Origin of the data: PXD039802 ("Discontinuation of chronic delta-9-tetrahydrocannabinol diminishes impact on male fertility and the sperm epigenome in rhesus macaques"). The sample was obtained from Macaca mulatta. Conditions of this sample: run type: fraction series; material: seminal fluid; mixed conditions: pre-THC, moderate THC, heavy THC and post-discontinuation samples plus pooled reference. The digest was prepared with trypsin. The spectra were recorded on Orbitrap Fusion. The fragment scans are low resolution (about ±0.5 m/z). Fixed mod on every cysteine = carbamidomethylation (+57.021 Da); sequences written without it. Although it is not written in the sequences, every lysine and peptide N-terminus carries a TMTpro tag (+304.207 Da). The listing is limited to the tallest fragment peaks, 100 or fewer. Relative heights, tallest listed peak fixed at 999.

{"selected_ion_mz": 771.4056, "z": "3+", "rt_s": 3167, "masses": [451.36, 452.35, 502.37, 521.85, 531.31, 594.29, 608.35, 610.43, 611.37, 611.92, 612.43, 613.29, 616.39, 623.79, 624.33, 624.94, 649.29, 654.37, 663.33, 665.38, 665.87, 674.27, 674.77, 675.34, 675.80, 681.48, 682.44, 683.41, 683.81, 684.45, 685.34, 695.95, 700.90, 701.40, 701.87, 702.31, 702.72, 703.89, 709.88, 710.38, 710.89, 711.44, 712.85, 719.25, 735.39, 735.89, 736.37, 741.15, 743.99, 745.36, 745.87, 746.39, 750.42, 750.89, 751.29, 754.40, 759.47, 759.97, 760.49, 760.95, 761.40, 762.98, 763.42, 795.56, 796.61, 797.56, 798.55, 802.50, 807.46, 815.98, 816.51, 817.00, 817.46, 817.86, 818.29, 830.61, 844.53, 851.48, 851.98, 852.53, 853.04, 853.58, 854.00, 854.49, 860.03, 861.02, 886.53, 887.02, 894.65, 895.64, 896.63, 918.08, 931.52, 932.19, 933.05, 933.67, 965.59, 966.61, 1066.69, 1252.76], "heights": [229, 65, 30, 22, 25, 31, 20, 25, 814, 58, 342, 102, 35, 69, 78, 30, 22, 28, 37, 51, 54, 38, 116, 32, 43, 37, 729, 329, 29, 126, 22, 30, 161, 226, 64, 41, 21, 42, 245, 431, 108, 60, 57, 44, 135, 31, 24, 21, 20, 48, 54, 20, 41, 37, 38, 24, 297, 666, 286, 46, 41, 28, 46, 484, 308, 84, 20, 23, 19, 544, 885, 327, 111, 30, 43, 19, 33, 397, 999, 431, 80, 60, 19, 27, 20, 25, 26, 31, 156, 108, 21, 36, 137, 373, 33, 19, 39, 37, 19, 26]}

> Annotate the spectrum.
451.36 (y1 +K), 611.37 (y2 +C), 682.44 (y3 +A), 795.56 (y4 +L), 894.65 (y5 +V), 965.59 (y6 +A), 1066.69 (y7 +T), 1252.76 (y9 +GE), 608.35 (b3 +SSE), 745.36 (b4 +H), 844.53 (b5 +V), 623.79 (b9++), 674.77 (b10++ +T), 709.88 (b11++ +A), 759.47 (b12++ +V), 815.98 (b13++ +L), 851.48 (b14++ +A), 700.90 (b11-H2O++), 931.52 (b6 or b15++), 452.35 (y1 isotope), 683.41 (y3 isotope), 796.61 (y4 isotope), 895.64 (y5 isotope)

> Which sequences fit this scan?
SSEHVSEGETAVLACK
Certainty: 99%
Alternatives: none

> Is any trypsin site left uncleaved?
Count: 0.

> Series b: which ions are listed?
b3, b4, b5, b9, b10, b11, b12, b13 and b14.

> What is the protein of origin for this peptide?
Basigin (BSG, A0A5F8AUS2), residues 274 to 289 (shared; other genes: 1).